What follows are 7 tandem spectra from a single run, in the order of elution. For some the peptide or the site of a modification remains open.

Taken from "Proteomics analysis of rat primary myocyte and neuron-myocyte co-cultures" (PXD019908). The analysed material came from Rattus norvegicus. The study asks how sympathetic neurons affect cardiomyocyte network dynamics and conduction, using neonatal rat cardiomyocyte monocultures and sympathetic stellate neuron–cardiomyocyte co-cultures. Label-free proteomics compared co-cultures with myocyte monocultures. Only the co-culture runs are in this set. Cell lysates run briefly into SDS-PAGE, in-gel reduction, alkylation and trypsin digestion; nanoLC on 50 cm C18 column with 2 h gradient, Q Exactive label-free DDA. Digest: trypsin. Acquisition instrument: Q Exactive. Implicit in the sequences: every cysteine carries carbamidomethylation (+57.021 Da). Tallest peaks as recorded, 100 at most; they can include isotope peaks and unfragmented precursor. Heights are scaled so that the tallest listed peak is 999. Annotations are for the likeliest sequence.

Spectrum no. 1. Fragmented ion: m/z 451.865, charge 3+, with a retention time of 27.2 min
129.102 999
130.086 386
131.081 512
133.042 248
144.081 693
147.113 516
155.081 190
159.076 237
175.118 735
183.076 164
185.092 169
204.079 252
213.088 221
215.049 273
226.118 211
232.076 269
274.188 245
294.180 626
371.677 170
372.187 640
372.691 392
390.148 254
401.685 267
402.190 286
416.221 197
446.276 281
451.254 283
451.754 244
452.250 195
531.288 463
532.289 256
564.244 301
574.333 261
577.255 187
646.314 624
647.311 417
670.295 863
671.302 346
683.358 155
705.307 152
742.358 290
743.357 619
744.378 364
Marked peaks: -
Candidates, best first: no confident match

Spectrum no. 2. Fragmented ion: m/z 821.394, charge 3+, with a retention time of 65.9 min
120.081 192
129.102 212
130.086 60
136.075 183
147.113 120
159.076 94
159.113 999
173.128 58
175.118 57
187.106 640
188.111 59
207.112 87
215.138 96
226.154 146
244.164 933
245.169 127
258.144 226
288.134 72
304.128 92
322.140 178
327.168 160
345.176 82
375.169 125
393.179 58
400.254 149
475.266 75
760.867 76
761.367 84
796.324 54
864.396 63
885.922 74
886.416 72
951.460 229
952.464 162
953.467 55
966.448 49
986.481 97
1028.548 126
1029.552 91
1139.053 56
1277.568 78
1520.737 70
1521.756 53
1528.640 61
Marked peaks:
120.081 F immonium
129.102 y1-H2O
130.086 y1-NH3
136.075 Y immonium
147.113 y1
159.076 internal AS
159.113 a2
187.106 b2
188.111 b2 isotope
226.154 y2-H2O
244.164 y2
245.169 y2 isotope
258.144 b3
304.128 internal SFS-H2O
322.140 internal SFS
327.168 b4-H2O
345.176 b4
393.179 internal ASFS
400.254 y4
760.867 y14²⁺
761.367 y14²⁺ isotope
885.922 y16²⁺
886.416 y16²⁺ isotope
1520.737 y14
Candidates, best first:
1) SVASFSIYSPHTGHQGYQDGVPK | 90%
PTMs: none; Molecular formula: C110H160N30O35; Matched intensity: 74%; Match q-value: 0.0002

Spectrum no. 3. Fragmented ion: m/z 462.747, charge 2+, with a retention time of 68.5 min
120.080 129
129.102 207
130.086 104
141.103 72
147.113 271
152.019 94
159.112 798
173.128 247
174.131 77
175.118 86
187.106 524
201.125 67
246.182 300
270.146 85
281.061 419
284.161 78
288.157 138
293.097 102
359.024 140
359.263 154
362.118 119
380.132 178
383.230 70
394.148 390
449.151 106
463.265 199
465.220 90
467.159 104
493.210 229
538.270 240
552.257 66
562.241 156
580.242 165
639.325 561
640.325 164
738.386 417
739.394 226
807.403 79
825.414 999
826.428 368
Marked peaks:
129.102 y1-H2O
130.086 y1-NH3
147.113 y1
159.112 a2
187.106 b2
284.161 b3
738.386 y6
739.394 y6 isotope
807.403 y7-H2O
825.414 y7
Candidates, best first:
1) VSPAM[Oxidation]LYK | 50%
2) other | 50%

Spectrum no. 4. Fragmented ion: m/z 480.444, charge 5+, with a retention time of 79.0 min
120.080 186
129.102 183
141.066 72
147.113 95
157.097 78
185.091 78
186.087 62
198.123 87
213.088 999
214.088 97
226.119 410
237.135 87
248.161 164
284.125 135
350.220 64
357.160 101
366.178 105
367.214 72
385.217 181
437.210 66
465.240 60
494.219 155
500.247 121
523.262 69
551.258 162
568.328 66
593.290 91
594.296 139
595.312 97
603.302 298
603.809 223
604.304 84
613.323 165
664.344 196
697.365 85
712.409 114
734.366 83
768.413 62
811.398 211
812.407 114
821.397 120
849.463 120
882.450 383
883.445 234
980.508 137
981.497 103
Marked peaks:
120.080 F immonium
129.102 y1-H2O
147.113 y1
185.091 internal PD-CO
186.087 b3
198.123 internal PQ-CO
213.088 internal PD
226.119 internal PQ
237.135 internal VH
248.161 y2
284.125 internal APD
350.220 internal VHI
357.160 internal PQM
366.178 internal EVH
367.214 y3-H2O
385.217 y3
494.219 internal PQMH
500.247 y4
523.262 a6
551.258 b6
593.290 internal PQMHV
594.296 y10-H2O²⁺
595.312 y5-H2O
603.302 y10²⁺
603.809 y10²⁺ isotope
604.304 y10²⁺ 2nd isotope
613.323 y5
664.344 b7
712.409 y6
811.398 b8
812.407 b8 isotope
849.463 y7
882.450 b9
980.508 y8
Candidates, best first:
1) GGAEVHIFAPDVPQMHVIDHTK | 99%
PTMs: none; Molecular formula: C107H164N30O31S; Matched intensity: 84%; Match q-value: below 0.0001

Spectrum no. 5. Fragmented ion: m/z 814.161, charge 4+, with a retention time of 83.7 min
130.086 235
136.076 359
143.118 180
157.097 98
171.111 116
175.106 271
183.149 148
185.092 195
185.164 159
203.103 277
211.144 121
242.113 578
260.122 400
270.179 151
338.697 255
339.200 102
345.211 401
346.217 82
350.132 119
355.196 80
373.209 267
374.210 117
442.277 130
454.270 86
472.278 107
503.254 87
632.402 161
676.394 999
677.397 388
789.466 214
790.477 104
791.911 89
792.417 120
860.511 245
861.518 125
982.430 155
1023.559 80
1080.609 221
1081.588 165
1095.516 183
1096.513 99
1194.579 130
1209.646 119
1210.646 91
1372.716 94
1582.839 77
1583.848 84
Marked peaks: -
Candidates, best first: unidentified

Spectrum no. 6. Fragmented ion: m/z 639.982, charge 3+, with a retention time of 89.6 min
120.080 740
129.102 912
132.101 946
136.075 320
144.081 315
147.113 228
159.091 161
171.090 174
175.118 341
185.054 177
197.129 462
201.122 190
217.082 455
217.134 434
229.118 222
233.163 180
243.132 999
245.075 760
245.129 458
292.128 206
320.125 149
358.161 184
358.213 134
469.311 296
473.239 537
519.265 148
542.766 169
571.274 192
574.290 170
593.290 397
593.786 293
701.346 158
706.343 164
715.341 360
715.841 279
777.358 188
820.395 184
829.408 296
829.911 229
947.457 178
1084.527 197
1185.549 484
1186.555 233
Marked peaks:
120.080 F immonium
132.101 y1
201.122 internal LD-CO
217.134 internal PF-CO
229.118 internal LD
243.132 y2-H2O
245.129 internal PF
320.125 internal SMT
358.161 y3-H2O
358.213 internal PFL
473.239 internal PFLD
519.265 b5
542.766 b11²⁺
593.290 b12²⁺
706.343 b14-H2O²⁺
715.341 b14²⁺
715.841 b14²⁺ isotope
777.358 b8
820.395 b16-H2O²⁺
829.408 b16²⁺
829.911 b16²⁺ isotope
947.457 b10
1084.527 b11
1185.549 b12
1186.555 b12 isotope
Candidates, best first:
1) KSMTASGNLGHTPFLDEL | 90%
PTMs: none; Molecular formula: C83H132N22O28S; Matched intensity: 59%; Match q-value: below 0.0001

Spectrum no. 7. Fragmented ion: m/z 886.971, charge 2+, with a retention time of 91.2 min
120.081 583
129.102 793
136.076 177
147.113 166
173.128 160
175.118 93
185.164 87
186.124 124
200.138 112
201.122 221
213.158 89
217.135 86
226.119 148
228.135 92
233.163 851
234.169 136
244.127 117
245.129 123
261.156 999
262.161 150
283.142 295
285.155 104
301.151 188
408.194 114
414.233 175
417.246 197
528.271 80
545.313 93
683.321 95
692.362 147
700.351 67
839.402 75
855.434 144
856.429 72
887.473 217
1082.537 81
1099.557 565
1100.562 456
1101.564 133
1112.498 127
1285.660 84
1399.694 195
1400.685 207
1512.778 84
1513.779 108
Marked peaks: -
Candidates, best first: not identified